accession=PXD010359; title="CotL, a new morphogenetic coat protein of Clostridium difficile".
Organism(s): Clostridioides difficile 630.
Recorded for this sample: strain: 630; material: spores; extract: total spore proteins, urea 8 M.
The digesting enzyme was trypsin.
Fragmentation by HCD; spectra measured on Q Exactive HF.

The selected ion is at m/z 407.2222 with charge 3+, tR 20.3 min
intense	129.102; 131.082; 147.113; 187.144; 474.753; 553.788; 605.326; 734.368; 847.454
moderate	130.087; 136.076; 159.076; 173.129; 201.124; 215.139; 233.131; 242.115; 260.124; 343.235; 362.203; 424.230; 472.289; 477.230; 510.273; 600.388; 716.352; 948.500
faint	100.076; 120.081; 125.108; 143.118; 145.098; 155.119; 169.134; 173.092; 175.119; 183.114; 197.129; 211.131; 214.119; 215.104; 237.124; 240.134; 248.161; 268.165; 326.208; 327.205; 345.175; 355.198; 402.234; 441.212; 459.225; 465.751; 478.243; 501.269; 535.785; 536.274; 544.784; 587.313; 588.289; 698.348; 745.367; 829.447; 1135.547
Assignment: LSATLEKDNTK (very strong, 99%)
Chemical formula: C51H90N14O20 | Precursor mass error: -0.7 ppm | Matched intensity: 80% | Source protein: DNA-directed RNA polymerase subunit beta (rpoB, Q18CF1) | Position in protein: 216-226 | Taxon: Clostridioides difficile | Neutral mass: 1218.645 Da | Residues the ladder does not order: none
Interpreted peaks:
  129.102 y(1)-18
  130.087 y(1)-17
  131.082 int SA-28
  147.113 y(1)
  159.076 int SA
  173.092 y(3)-17^2
  173.129 a(2)
  183.114 b(2)-18
  187.144 int TL-28
  197.129 int TL-18
  201.124 b(2)
  215.139 int TL
  242.115 int SAT-18
  248.161 y(2)
  260.124 int SAT
  345.175 y(3)-17
  355.198 b(4)-18
  362.203 y(3)
  424.230 y(7)^2
  459.225 y(4)-18
  465.751 y(8)-18^2
  474.753 y(8)^2
  477.230 y(4)
  478.243 b(9)-17^2
  501.269 y(9)-18^2
  510.273 y(9)^2
  544.784 y(10)-18^2
  553.788 y(10)^2
  587.313 y(5)-18
  605.326 y(5)
  716.352 y(6)-18
  734.368 y(6)
  829.447 y(7)-18
  847.454 y(7)
  948.500 y(8)